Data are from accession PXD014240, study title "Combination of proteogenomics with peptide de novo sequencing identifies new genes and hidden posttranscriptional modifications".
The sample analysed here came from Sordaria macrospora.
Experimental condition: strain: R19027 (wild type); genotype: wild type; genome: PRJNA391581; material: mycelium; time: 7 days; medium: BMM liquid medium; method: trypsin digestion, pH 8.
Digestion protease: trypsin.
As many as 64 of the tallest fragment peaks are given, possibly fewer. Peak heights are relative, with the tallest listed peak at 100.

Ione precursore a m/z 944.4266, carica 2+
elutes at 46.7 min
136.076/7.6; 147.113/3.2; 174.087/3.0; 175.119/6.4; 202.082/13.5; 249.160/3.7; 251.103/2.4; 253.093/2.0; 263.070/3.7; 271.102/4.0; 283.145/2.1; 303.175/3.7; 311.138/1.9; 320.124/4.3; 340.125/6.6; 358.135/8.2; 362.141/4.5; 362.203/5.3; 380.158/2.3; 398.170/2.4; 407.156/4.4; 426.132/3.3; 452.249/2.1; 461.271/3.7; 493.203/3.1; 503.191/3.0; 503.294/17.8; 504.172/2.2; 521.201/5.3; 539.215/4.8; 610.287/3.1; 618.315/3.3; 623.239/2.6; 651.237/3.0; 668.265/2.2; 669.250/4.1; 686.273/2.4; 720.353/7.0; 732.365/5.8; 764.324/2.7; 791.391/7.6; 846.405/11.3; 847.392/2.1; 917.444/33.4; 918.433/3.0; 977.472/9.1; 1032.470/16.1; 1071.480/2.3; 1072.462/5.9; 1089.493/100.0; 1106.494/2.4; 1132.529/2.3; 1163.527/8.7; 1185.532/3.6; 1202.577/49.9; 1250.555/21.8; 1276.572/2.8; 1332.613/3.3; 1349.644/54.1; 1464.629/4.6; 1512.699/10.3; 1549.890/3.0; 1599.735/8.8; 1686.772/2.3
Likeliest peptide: NSSSYFLGDANNDSLQR
Conf.: near certain
Calculated mass: 1886.8395 Da; Precursor error: -0.4 ppm; Cleavages seen: 14 of 16; Source protein: threonine--tRNA ligase (SMACR_03505, A0A8S8ZFC1)
Ion assignments:
1089.49 y10
1349.64 y12
1202.58 y11
917.44 y8
503.29 y4
1032.47 y9
202.08 b2
846.41 y7
1512.70 y13
1599.74 y14
358.14 b4-H2O
136.08 immonium Y
175.12 y1
1072.46 y10-NH3
732.37 y6
521.20 b5-H2O
539.22 b5
669.25 b6-NH3
271.10 b3-H2O
303.18 y2
618.32 y5
1332.61 y12-NH3
174.09 a2
251.10 int SY
398.17 int SYF
686.27 b6
380.16 int SYF-H2O
1071.48 y10-H2O
1686.77 y15
668.27 b6-H2O
283.15 int YF-CO
311.14 int YF
Further peaks fit a co-eluting peptide: LYM(+15.99)DVSGEWASGDVSQK/2 at m/z 944.43, with y1 147.11, y3 362.20, y4 461.27, y7 720.35, y8 791.39, y9 977.47, y11 1163.53